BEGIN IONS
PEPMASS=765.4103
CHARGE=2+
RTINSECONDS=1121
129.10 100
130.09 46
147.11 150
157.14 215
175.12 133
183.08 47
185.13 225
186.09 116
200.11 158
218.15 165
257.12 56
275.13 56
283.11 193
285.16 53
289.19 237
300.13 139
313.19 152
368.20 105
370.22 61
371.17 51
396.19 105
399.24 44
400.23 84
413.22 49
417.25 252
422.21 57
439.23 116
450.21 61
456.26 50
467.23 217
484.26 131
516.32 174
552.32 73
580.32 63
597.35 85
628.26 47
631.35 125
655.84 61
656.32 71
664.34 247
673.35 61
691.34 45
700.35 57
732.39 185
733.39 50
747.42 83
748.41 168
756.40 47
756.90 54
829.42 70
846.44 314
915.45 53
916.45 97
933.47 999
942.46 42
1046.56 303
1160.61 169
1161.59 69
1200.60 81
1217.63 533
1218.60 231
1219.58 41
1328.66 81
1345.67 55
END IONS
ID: IAQGNLSNTDVQAAK
Chance of being right: 0.99
Alternatives: none in contention
Mods: none
Molecular formula: C63H108N20O24
Share of listed intensity explained: 77%
Bond coverage: 13 of 14
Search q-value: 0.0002
Source protein: Cytochrome b-c1 complex subunit 2, mitochondrial (UQCRC2, P22695)
Neutral mass: 1528.806 Da
Residues whose order the peaks leave open: I1-A2
Explained peaks: [(933.47, "y9+"), (1217.63, "y12+"), (846.44, "y8+"), (1046.56, "y10+"), (417.25, "y4+"), (664.34, "y13-H2O++"), (289.19, "y3+"), (185.13, "b2+"), (467.23, "b5-NH3+"), (157.14, "a2+"), (732.39, "y7+"), (516.32, "y5+"), (1160.61, "y11+"), (218.15, "y2+"), (200.11, "int(AQ)"), (313.19, "b3+"), (147.11, "y1+"), (300.13, "int(QGN)"), (484.26, "b5+"), (631.35, "y6+"), (186.09, "int(QG)"), (129.10, "y1-H2O+"), (916.45, "y9-NH3+"), (597.35, "b6+"), (400.23, "y4-NH3+"), (1328.66, "y13-NH3+"), (1200.60, "y12-NH3+"), (829.42, "y8-NH3+"), (580.32, "b6-NH3+"), (370.22, "b4+"), (673.35, "y13++"), (700.35, "y14-NH3++"), (1345.67, "y13+"), (756.90, "prec-NH3++"), (915.45, "y9-H2O+"), (371.17, "int(AQGN)"), (456.26, "a5+"), (413.22, "int(QGNL)"), (756.40, "prec-H2O++"), (130.09, "y1-NH3+"), (399.24, "y4-H2O+")]

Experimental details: Sample organism: Homo sapiens. Recorded for this sample: strain: HK-2; material: cells. Proteolysis was carried out with trypsin. Precursors were fragmented using HCD; instrument: Q Exactive.